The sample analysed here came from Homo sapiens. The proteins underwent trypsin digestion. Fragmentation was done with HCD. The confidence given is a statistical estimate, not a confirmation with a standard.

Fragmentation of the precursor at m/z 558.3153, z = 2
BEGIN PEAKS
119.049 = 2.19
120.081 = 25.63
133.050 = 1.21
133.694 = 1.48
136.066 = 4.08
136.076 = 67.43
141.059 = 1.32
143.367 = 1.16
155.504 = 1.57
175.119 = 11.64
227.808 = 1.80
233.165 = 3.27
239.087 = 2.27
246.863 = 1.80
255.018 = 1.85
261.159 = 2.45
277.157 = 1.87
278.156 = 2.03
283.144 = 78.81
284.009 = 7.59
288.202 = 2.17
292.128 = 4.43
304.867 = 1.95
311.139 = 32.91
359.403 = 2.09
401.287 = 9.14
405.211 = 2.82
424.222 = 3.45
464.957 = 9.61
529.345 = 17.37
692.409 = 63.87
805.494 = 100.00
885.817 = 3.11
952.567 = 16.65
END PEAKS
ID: YFLYQLLR
Assignment confidence: 50%
Other candidates: YFLYQILR (50%)
Observed mass: 1114.616 Da
Matched peaks for the leading candidate: immonium F at 120.081; immonium Y at 136.076; y1+ at 175.119; internal FL-CO at 233.165; internal FL at 261.159; internal LY at 277.157; a2+ at 283.144; y2+ at 288.202; internal YQ at 292.128; b2+ at 311.139; y3+ at 401.287; internal LYQ at 405.211; b3+ at 424.222; y4+ at 529.345; y5+ at 692.409; y6+ at 805.494; y7+ at 952.567